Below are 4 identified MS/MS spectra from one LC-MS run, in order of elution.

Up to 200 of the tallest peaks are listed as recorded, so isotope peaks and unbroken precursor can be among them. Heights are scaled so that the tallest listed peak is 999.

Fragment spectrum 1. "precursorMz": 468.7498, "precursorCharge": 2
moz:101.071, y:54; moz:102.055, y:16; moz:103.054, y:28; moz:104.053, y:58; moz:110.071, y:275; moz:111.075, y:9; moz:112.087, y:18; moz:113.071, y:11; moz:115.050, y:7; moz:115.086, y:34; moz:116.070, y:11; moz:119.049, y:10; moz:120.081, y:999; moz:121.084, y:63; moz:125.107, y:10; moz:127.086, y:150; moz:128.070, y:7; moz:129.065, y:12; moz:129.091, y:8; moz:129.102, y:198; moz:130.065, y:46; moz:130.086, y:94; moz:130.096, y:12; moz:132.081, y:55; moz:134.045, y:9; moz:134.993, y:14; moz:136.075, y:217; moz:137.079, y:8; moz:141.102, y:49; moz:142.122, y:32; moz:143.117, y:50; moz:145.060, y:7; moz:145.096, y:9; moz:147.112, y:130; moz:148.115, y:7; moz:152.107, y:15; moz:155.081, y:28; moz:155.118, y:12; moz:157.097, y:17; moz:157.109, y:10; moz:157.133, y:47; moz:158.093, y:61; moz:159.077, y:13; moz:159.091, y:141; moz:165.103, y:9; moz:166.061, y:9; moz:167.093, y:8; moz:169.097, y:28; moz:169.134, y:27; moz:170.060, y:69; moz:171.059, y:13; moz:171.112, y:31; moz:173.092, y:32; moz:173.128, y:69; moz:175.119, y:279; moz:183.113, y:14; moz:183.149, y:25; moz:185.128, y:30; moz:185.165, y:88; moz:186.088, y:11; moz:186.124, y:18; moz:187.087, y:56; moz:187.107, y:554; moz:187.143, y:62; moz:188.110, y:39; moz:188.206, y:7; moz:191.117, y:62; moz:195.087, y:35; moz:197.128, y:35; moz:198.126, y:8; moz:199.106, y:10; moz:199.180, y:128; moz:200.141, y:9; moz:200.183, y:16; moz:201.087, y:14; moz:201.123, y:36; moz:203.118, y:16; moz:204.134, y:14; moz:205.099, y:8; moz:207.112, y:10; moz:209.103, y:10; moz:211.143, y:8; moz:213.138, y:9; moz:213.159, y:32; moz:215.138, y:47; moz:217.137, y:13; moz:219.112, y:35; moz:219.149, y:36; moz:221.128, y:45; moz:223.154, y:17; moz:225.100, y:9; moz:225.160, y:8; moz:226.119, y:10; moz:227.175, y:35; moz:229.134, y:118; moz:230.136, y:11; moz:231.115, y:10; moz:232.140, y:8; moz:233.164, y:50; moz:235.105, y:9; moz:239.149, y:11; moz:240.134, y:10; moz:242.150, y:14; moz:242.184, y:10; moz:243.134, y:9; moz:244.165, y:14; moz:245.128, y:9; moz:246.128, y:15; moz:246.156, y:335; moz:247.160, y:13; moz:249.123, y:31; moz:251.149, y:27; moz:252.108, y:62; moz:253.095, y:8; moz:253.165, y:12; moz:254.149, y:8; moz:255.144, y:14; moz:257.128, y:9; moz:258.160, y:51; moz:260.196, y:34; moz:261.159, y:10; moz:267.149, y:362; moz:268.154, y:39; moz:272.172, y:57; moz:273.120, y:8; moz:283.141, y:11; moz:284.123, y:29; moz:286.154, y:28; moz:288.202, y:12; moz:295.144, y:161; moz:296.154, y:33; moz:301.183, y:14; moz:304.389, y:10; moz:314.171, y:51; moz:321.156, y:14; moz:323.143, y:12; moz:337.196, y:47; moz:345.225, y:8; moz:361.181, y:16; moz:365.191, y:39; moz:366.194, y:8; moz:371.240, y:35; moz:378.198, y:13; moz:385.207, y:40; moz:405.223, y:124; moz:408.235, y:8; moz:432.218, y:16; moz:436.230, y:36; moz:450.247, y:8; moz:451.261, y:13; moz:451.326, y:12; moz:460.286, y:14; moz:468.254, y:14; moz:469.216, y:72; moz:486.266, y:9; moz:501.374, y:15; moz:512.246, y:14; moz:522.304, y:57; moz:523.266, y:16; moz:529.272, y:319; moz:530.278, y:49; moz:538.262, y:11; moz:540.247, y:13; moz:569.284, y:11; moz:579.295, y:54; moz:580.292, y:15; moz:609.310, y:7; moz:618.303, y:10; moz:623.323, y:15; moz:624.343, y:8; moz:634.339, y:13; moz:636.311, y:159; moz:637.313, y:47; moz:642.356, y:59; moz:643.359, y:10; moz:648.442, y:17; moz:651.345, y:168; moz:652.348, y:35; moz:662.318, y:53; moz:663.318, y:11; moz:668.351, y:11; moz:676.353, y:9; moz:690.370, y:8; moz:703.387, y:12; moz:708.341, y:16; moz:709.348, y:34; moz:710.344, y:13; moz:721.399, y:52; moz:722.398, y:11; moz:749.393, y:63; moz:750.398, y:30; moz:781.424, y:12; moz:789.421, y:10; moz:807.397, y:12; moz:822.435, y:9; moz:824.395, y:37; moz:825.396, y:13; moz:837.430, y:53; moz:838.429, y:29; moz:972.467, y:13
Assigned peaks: 120.081 is imm F | 267.149 is a2 | 246.156 is y2 | 529.272 is y5 | 175.119 is y1 | 295.144 is b2 | 121.084 is imm F iso1 | 158.093 is y1-NH3 | 642.356 is y6 | 530.278 is y5 iso1 | 268.154 is a2 iso1 | 284.123 is PAD internal | 112.087 is imm R-NH3 | 432.218 is y4 | 361.181 is y3 | 512.246 is y5-NH3 | 247.160 is y2 iso1 | 643.359 is y6 iso1 | 789.421 is y7 | 157.109 is y1-H2O | 624.343 is y6-H2O
Peptide call: FFIPADAR
Estimated confidence: 99%
Theoretical neutral mass: 935.4865 Da; Error: -1.6 ppm; Explained intensity: 31%; Measured neutral mass: 935.485 Da

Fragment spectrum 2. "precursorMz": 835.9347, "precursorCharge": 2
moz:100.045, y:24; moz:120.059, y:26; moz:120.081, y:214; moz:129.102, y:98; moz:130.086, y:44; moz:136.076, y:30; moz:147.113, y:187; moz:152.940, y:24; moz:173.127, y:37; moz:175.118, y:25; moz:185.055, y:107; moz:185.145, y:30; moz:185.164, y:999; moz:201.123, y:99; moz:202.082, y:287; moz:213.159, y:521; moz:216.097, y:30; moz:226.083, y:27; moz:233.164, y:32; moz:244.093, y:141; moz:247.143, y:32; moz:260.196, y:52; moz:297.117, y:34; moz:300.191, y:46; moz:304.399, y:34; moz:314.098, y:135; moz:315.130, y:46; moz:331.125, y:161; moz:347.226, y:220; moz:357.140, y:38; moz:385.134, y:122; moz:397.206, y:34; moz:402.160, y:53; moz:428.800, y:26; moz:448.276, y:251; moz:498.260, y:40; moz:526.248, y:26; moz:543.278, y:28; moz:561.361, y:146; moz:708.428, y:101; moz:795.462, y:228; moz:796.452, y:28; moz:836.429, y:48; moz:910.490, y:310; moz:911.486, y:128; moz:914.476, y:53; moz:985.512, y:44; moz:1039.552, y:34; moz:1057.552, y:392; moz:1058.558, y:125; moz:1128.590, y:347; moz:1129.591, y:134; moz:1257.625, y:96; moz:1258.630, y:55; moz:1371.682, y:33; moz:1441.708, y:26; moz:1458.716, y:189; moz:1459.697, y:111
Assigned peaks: 185.164 is a2 | 213.159 is b2 | 1057.552 is y9 | 1128.590 is y10 | 910.490 is y8 | 202.082 is SN internal | 448.276 is y4 | 795.462 is y7 | 347.226 is y3 | 120.081 is imm F | 1458.716 is y13 | 147.113 is y1 | 331.125 is SNE internal | 561.361 is y5 | 244.093 is NE internal | 1129.591 is y10 iso1 | 911.486 is y8 iso1 | 1058.558 is y9 iso1 | 708.428 is y6 | 201.123 is LS internal | 129.102 is y1-H2O | 1257.625 is y11 | 1258.630 is y11 iso1 | 402.160 is SNEA internal | 260.196 is y2 | 300.191 is b3 | 315.130 is NEA internal | 130.086 is y1-NH3 | 173.127 is LS-CO internal | 297.117 is NEA-H2O internal | 397.206 is b4-NH3 | 1039.552 is y9-H2O | 1371.682 is y12 | 216.097 is NE-CO internal | 543.278 is b5 | 226.083 is NE-H2O internal | 526.248 is b5-NH3
Peptide call: VLSNEAFDSFLTSIK
Estimated confidence: 99%
Theoretical neutral mass: 1669.8563 Da; Error: -0.9 ppm; Explained intensity: 85%; Measured neutral mass: 1669.855 Da

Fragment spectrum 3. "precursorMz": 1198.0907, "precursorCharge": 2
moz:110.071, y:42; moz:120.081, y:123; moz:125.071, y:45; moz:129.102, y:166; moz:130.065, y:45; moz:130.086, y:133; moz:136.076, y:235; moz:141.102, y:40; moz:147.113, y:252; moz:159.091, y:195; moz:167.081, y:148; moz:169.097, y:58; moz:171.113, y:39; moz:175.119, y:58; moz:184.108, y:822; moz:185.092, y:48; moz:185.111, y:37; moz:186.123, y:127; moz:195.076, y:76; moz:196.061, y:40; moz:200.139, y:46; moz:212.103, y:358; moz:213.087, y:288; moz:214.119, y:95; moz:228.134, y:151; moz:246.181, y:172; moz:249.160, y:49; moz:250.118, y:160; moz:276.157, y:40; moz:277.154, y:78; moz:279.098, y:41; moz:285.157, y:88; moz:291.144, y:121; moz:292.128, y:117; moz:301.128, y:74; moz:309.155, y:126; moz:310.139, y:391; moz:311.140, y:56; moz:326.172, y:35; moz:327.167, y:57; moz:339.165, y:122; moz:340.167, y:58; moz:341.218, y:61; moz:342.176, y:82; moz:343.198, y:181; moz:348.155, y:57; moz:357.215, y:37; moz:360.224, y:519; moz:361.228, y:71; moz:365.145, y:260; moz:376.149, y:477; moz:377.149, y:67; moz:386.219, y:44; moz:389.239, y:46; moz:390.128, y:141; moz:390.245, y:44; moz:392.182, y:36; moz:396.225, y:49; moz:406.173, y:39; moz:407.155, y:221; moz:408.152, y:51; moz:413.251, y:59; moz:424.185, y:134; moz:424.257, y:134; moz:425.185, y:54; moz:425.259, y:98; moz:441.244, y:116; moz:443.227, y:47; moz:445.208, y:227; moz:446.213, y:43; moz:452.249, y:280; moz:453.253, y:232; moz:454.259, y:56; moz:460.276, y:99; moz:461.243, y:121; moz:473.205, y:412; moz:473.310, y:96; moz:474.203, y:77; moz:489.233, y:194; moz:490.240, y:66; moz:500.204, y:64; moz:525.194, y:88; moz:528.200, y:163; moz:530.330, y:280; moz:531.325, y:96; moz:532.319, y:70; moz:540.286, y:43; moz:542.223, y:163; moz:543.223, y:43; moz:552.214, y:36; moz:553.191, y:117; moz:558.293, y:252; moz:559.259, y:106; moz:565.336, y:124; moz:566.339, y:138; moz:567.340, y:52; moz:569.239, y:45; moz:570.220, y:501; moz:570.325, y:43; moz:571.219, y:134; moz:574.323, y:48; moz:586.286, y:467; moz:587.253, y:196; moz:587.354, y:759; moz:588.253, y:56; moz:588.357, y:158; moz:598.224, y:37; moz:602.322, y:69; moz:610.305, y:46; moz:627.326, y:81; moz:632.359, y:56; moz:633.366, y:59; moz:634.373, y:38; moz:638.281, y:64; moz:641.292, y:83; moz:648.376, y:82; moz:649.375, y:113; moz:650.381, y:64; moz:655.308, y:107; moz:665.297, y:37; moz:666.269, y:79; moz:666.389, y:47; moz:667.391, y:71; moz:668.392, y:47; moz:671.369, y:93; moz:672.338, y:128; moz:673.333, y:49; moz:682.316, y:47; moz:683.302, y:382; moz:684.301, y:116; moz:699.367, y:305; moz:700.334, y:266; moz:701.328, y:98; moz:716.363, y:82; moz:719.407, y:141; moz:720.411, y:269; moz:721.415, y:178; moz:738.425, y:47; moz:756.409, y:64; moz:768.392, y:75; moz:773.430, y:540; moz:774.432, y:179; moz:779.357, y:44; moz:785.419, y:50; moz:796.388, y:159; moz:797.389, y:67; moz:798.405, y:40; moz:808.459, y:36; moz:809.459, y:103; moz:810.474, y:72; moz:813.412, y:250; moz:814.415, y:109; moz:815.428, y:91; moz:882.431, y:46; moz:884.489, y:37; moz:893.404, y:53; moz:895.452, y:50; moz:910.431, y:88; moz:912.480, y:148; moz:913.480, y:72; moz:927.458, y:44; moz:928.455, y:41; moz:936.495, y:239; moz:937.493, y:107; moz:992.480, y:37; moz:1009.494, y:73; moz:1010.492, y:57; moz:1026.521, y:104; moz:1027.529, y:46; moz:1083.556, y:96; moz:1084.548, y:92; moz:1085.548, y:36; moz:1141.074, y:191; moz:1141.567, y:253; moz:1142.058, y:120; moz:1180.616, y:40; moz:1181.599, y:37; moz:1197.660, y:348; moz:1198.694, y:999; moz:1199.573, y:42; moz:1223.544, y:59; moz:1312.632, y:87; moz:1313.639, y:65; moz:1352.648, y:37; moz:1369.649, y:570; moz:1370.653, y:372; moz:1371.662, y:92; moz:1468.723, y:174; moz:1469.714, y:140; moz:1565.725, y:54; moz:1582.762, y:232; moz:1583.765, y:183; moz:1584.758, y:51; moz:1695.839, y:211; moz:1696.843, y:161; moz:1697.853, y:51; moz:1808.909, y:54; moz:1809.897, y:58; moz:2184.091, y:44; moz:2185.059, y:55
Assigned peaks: 184.108 is a2 | 587.354 is y6 | 1369.649 is y12 | 773.430 is y7 | 360.224 is y3 | 570.220 is b5-NH3 | 376.149 is PDY internal | 586.286 is PPDYI internal | 473.205 is PPDY internal | 310.139 is PPD internal | 683.302 is b6-NH3 | 1370.653 is y12 iso1 | 212.103 is b2 | 699.367 is PPDYIL internal | 213.087 is PD internal | 530.330 is y5 | 700.334 is b6 | 1141.567 is y20 2+ iso1 | 147.113 is y1 | 813.412 is b7 | 936.495 is y8 | 136.076 is imm Y | 1582.762 is y14 | 407.155 is b4-NH3 | 1695.839 is y15 | 587.253 is b5 | 159.091 is imm W | 489.233 is PDYI internal | 1141.074 is y20 2+ | 1583.765 is y14 iso1 | 343.198 is y3-NH3 | 774.432 is y7 iso1 | 1468.723 is y13 | 246.181 is y2 | 129.102 is y1-H2O | 1696.843 is y15 iso1 | 796.388 is b7-NH3 | 588.357 is y6 iso1 | 228.134 is LN internal | 1469.714 is y13 iso1 | 424.185 is b4 | 571.219 is b5-NH3 iso1 | 130.086 is y1-NH3 | 672.338 is a6 | 186.123 is NV-CO internal | 309.155 is b3 | 120.081 is imm F | 291.144 is b3-H2O | 292.128 is b3-NH3 | 684.301 is b6-NH3 iso1 | 814.415 is b7 iso1 | 937.493 is y8 iso1 | 1026.521 is b9 | 473.310 is y4 | 1083.556 is b10 | 214.119 is NV internal | 1371.662 is y12 iso2 | 910.431 is b8-NH3 | 285.157 is GIN internal | 1312.632 is b12 | 342.176 is GGIN internal | 716.363 is PDYILN internal | 277.154 is YI internal | 195.076 is b2-NH3 | 301.128 is WGG internal | 1009.494 is b9-NH3 | 361.228 is y3 iso1 | 602.322 is PDYIL internal | 797.389 is b7-NH3 iso1 | 377.149 is PDY internal iso1 | 490.240 is PDYI internal iso1 | 1313.639 is b12 iso1 | 756.409 is y7-NH3 | 341.218 is ILN internal | 1809.897 is y16 iso1 | 1010.492 is b9-NH3 iso1 | 311.140 is FY internal | 588.253 is b5 iso1 | 425.185 is NFY internal | 1565.725 is y14-NH3 | 1808.909 is y16 | 1584.758 is y14 iso2 | 1697.853 is y15 iso2 | 785.419 is a7 | 249.160 is YI-CO internal | 185.092 is PD-CO internal | 682.316 is b6-H2O | 200.139 is LN-CO internal | 1027.529 is b9 iso1 | 569.239 is b5-H2O | 927.458 is b8 | 2184.091 is y19 | 570.325 is y6-NH3 | 279.098 is DY internal | 928.455 is b8 iso1 | 406.173 is b4-H2O | 171.113 is GI internal | 1352.648 is y12-NH3 | 185.111 is a2 iso1 | 392.182 is DYI internal
Peptide call: NPPDYILNVGDNFYWGGINVK
Estimated confidence: 99%
Theoretical neutral mass: 2394.1644 Da; Error: +1.0 ppm; Explained intensity: 63%; Measured neutral mass: 2394.167 Da

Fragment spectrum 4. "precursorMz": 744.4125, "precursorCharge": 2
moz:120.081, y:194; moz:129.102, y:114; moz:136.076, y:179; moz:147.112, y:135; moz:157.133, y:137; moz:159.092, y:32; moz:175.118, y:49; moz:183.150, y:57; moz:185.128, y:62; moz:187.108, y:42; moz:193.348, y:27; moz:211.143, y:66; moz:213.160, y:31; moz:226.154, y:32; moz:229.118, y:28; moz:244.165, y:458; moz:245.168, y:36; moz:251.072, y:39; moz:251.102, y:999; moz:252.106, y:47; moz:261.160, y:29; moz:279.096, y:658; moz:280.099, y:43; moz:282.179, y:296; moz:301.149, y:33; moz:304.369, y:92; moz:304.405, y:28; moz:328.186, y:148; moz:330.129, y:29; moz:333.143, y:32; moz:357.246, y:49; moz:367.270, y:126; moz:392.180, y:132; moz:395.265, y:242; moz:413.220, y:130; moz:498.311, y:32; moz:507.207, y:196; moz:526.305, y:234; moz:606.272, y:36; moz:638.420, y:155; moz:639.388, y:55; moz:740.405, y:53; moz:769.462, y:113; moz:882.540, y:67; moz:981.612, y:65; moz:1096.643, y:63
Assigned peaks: 251.102 is a2 | 279.096 is b2 | 244.165 is y2 | 282.179 is PIA internal | 395.265 is PIAI internal | 507.207 is b4 | 136.076 is imm Y | 638.420 is y6 | 328.186 is LDV internal | 157.133 is IA-CO internal | 147.112 is y1 | 392.180 is b3 | 413.220 is MPIA internal | 129.102 is y1-H2O | 769.462 is y7 | 882.540 is y8 | 211.143 is PI internal | 981.612 is y9 | 1096.643 is y10 | 185.128 is IA internal | 183.150 is PI-CO internal | 357.246 is y3 | 252.106 is a2 iso1 | 280.099 is b2 iso1 | 245.168 is y2 iso1 | 606.272 is b5 | 226.154 is y2-H2O | 213.160 is VL internal | 229.118 is LD internal
Peptide call: DYLDVLMPIAIPK
Estimated confidence: 99%
Theoretical neutral mass: 1486.8105 Da; Error: -0.1 ppm; Explained intensity: 81%; Measured neutral mass: 1486.810 Da

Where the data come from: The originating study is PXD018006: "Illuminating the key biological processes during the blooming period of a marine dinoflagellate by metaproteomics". Sample from Prorocentrum donghaiense. Sample conditions: material: cells (field phytoplankton); setting: coastal sea, dinoflagellate bloom area; extract: tryptic peptides, high-pH reversed-phase fraction. The proteins had been digested by trypsin. The measurements used Q Exactive HF as the mass spectrometer and HCD for fragmentation.